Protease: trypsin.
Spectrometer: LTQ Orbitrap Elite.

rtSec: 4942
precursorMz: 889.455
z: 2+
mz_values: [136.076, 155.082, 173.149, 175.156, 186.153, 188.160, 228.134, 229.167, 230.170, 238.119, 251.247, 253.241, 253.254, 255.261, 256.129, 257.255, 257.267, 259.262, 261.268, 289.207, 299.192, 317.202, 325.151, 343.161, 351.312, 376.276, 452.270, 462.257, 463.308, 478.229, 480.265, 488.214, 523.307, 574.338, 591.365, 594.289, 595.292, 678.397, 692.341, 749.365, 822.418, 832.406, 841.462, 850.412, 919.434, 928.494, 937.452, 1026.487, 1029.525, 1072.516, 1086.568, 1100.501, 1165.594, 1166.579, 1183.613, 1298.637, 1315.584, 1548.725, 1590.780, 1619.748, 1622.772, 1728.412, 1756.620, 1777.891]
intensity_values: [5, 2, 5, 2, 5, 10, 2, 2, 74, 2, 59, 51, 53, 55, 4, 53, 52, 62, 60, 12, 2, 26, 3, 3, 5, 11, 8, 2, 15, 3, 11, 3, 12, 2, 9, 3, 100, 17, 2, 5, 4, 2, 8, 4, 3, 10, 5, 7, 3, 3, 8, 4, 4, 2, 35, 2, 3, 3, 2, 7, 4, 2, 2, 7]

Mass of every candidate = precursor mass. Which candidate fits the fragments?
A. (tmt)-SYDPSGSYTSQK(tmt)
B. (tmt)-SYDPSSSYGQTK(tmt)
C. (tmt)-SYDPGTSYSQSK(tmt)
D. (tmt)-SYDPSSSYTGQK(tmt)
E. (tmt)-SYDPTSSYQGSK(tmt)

The answer is C, (tmt)-SYDPGTSYSQSK(tmt).

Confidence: very high
Peaks accounted for: y1 at 376.276 | y2 at 463.308 | y3 at 591.365 | y4 at 678.397 | y5 at 841.462 | y6 at 928.494 | y8 at 1086.568 | y9 at 1183.613 | y10 at 1298.637 | b1 at 317.202 | b2 at 480.265 | b3 at 595.292 | b4 at 692.341 | b5 at 749.365 | b6 at 850.412 | b7 at 937.452 | b8 at 1100.501 | y3-17 at 574.338 | y9-18 at 1165.594 | y9-17 at 1166.579 | b2-18 at 462.257 | b6-18 at 832.406 | b7-18 at 919.434 | a1 at 289.207 | a2 at 452.270 | a6 at 822.418 | a8 at 1072.516 | parent at 1777.891 | internal-PGT-18 at 238.119 | internal-PGT at 256.129 | internal-PGTS at 343.161 | Imm-Y at 136.076 | whole tag at 230.170